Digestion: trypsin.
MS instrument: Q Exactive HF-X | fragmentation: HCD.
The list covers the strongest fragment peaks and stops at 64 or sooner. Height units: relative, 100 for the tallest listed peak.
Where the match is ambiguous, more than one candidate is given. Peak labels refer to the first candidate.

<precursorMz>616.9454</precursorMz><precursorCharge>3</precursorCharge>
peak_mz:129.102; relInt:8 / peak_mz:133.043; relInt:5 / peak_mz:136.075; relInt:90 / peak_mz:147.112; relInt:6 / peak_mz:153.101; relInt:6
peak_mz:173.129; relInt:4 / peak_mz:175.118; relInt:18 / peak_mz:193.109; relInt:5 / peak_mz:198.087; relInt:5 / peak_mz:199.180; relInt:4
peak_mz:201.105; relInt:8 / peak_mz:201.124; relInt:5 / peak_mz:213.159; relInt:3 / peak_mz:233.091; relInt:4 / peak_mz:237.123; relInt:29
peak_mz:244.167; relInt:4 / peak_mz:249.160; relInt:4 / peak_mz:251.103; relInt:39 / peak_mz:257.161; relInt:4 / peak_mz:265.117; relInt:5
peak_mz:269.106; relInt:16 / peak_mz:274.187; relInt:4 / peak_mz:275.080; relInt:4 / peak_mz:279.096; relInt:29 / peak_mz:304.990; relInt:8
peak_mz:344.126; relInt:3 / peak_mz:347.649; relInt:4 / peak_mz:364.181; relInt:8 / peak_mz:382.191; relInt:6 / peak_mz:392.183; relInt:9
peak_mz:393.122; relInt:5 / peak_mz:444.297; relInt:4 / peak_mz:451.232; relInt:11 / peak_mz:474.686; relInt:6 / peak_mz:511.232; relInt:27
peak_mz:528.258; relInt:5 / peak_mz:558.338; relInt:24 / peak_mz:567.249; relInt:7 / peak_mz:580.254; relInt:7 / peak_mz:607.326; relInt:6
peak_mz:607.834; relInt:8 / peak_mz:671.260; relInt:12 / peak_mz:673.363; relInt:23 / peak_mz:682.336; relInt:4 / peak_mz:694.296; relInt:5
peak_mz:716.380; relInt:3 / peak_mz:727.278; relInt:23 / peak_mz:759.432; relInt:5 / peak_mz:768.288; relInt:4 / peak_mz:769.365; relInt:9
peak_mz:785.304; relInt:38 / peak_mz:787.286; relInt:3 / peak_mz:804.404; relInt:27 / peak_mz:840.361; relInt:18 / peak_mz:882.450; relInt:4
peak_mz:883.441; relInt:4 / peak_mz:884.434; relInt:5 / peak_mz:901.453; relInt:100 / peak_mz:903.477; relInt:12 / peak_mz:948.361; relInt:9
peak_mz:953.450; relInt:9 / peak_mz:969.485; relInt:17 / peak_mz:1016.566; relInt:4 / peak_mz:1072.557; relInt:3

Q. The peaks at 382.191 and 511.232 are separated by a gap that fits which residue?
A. The peaks are 129.041 apart, matching glutamate (E) with residue mass 129.043.

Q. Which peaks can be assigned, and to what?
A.
y8+ 901.453
Imm-Y 136.075
b6+ 785.304
y7+ 804.404
b4+ 511.232
y5+ 558.338
y6+ 673.363
y1+ 175.118
b2+ 269.106
b5+ 671.260
y8++ 451.232
b7+ 948.361
b3-H2O+ 364.181
b3+ 382.191
b7++ 474.686
y8-NH3+ 884.434
Imm-C(cam) 133.043
int. C(cam)N 275.080
y8-H2O+ 883.441
y2+ 274.187
b6-NH3+ 768.288
y4+ 444.297
y2-NH3+ 257.161
int. IV 213.159
int. PMD 344.126

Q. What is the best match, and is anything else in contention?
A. HMLEC(cam)NYPMDNGIVR (confidence 99%)

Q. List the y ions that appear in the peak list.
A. y1, y2, y4, y5, y6, y7 and y8.

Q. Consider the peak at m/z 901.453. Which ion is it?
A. The signal at m/z 901.453 is annotated y8+: the last 8 residues (PMDNGIVR), charge 1+.

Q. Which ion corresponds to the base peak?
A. At m/z 901.453 the ion is y8+, which denotes the last 8 residues (PMDNGIVR), charge 1+.